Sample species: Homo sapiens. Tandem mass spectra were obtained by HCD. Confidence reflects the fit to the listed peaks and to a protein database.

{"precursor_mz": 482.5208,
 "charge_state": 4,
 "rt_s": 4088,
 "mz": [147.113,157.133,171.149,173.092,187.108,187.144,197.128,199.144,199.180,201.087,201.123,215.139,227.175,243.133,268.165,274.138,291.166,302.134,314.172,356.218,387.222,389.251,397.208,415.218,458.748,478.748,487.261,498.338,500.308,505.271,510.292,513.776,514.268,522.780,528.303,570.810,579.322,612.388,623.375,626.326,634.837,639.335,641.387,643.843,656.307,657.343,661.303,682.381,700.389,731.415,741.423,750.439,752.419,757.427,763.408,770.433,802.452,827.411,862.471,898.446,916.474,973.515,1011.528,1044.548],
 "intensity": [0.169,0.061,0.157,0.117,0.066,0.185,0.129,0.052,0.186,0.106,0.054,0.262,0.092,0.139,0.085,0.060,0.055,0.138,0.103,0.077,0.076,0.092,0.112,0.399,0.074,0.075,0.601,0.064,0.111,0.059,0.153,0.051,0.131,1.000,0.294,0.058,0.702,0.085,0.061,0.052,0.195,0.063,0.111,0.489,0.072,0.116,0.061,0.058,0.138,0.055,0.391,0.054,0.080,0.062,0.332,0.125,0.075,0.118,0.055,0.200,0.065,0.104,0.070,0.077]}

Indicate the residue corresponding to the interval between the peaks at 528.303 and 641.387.
Peak-to-peak difference 113.084; matches leucine or isoleucine (L/I), residue mass 113.084.

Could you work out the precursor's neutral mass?
A neutral mass of 1926.054 Da follows from (m/z − 1.00728) × 4.

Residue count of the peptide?
18 amino acid residues.

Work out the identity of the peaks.
147.113 [y(1) +K], 389.251 [y(3) +NK], 731.415 [y(6) +ARD], 802.452 [y(7) +A], 458.748 [y(8) 2+ +N], 973.515 [y(9) +G], 487.261 [y(9) 2+], 1044.548 [y(10) +A], 522.780 [y(10) 2+], 579.322 [y(11) 2+ +L], 643.843 [y(12) 2+ +E], 700.389 [y(13) 2+ +L], 215.139 [b(2) +LT], 415.218 [b(4) +AE], 528.303 [b(5) +I], 641.387 [b(6) +L], 770.433 [b(7) +E], 478.748 [y(9)-NH3 2+], 513.776 [y(10)-H2O 2+], 514.268 [y(10)-NH3 2+], 570.810 [y(11)-NH3 2+], 634.837 [y(12)-H2O 2+], 197.128 [b(2)-H2O], 268.165 [b(3)-H2O], 397.208 [b(4)-H2O], 510.292 [b(5)-H2O], 623.375 [b(6)-H2O], 752.419 [b(7)-H2O], 187.144 [a(2)], 387.222 [a(4)], 500.308 [a(5)], 173.092 [internal-TA], 199.180 [internal-IL-CO], 201.087 [internal-AE], 227.175 [internal-IL], 243.133 [internal-EI], 302.134 [internal-TAE], 314.172 [internal-AEI], 356.218 [internal-EIL]

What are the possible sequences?
  LTAEILELAGNAARDNKK, probability 99%